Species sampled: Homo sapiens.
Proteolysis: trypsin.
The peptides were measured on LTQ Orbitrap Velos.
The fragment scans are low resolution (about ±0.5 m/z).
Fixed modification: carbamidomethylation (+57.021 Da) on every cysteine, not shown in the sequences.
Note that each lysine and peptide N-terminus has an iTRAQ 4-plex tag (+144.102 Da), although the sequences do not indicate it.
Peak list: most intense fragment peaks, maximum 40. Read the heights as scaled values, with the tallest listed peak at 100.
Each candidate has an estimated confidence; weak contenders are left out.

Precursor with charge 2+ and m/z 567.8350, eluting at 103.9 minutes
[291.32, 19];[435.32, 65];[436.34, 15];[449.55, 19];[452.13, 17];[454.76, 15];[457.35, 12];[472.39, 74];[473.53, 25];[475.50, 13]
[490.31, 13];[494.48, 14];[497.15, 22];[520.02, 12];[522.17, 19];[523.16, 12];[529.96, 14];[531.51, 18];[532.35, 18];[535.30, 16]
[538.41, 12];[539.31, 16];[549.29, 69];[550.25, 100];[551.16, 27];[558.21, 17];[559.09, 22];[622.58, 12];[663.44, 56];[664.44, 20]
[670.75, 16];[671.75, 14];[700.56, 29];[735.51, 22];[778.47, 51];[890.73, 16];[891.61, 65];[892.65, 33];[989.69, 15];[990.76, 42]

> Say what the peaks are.
435.32 = y3 +LFR; 550.25 = y4 +D; 663.44 = y5 +L; 778.47 = y6 +D; 891.61 = y7 +L; 472.39 = b3 +VLD; 700.56 = b5 +LD; 559.09 = precursor-18^2; 436.34 = y3 isotope; 473.53 = b3 isotope; 551.16 = y4 isotope; 664.44 = y5 isotope; 892.65 = y7 isotope

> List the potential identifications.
{"VLDLDLFR": "98%"}

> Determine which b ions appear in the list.
b3 and b5.

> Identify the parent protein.
Serine--tRNA ligase, cytoplasmic (SARS1, P49591), residues 2 to 9.